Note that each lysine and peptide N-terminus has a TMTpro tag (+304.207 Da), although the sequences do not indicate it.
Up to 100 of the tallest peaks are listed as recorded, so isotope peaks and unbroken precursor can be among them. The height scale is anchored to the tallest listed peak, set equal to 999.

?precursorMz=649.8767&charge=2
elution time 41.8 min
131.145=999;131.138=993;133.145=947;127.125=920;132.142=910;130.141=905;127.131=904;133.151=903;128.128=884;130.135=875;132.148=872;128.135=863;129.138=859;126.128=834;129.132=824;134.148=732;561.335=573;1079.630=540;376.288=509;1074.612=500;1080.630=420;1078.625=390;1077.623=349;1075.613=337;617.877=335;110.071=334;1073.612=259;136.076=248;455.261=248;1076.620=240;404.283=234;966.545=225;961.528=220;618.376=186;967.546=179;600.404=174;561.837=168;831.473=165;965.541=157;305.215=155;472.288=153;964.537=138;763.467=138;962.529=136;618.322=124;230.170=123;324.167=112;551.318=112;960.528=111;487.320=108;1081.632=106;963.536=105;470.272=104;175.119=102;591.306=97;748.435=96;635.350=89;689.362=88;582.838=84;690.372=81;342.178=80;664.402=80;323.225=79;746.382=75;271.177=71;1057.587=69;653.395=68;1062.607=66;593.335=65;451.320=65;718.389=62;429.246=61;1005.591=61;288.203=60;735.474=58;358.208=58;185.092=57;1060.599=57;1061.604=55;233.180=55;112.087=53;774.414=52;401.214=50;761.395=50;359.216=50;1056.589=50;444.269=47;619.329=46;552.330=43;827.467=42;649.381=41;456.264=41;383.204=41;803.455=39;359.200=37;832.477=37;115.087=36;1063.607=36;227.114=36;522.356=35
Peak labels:
112.09 → Imm-R-17
126.13 → reporter
127.13 → reporter
127.13 → reporter
128.13 → reporter
128.14 → reporter
129.13 → reporter
129.14 → reporter
130.14 → reporter
130.14 → reporter
131.14 → reporter
131.15 → reporter
132.14 → reporter
132.15 → reporter
133.15 → reporter
133.15 → reporter
134.15 → reporter
136.08 → Imm-Y
271.18 → y2-17
288.20 → y2
305.22 → cleaved tag
358.21 → y3-17
376.29 → a1
404.28 → b1
455.26 → y4-17
456.26 → y4-17 iso1
472.29 → y4
487.32 → b2-64
551.32 → b2
600.40 → b3-64
617.88 → p-64^2
618.32 → y5-17
618.38 → p-64^2 iso1
619.33 → y5-17 iso1
635.35 → y5
664.40 → b3
748.44 → y6
763.47 → b4-64
827.47 → b4
831.47 → y7-64
832.48 → y7-64 iso1
Best hit: VM[Oxidation]LYPSRI
ID confidence: firm, 99%
Other contenders: none close
Formula: C53[13C]7H100N12[15N]2O15S
Explained intensity: 69%
Bonds covered: 5 of 7
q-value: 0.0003
Protein's organism: Homo sapiens
Stretches of unproven order: P5-S6, R7-I8

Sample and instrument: Source species: Homo sapiens. LNCaP nuclear lysates treated with RNA ligands; SPROX, TPP or triple helix pulldown; iFASP digestion, TMT 16-plex labelling, offline C18 cleanup; LC-MS/MS on Orbitrap Exploris 480. Sample conditions: strain: LNCaP; material: nuclear lysate. Peptides were produced with trypsin as the protease. The measurements used Orbitrap Exploris 480 as the mass spectrometer and HCD for fragmentation.